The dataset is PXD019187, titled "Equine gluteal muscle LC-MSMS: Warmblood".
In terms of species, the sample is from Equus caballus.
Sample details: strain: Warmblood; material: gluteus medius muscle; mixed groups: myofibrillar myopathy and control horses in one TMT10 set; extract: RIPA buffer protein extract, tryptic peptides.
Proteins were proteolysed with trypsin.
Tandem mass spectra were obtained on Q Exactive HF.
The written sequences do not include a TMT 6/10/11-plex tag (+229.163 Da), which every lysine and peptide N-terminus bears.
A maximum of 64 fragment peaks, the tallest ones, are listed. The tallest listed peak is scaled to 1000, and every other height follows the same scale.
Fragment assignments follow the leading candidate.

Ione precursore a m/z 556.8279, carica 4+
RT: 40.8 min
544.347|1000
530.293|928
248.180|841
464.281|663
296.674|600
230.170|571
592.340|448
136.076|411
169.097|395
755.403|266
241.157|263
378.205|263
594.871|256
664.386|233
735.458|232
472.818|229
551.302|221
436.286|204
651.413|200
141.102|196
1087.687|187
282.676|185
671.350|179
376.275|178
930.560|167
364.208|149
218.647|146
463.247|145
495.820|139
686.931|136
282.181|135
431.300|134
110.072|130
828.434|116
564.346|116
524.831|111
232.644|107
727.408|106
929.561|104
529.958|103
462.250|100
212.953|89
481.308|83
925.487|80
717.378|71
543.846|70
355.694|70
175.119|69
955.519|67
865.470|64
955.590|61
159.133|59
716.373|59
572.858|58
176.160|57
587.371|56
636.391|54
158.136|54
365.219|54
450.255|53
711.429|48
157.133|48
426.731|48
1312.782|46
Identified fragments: {"376.28": "y1", "431.30": "y3++", "495.82": "y4++", "1087.69": "y5", "544.35": "y5++", "594.87": "y6++", "651.41": "y7++", "686.93": "y8++", "735.46": "y9++", "464.28": "b2", "232.64": "b2++", "592.34": "b3", "296.67": "b3++", "755.40": "b4", "378.21": "b4++", "426.73": "b5++", "462.25": "b6++", "436.29": "a2", "564.35": "a3", "727.41": "a4", "141.10": "PA-CO internal", "169.10": "PA internal", "282.18": "PAL internal", "110.07": "imm. H", "136.08": "imm. Y", "230.17": "whole tag"}
Proposed peptides:
1. PHQYPALTPEQKK, confident
Theoretical neutral mass: 2223.2984 Da; Share of listed intensity explained: 57%; Species: Equus caballus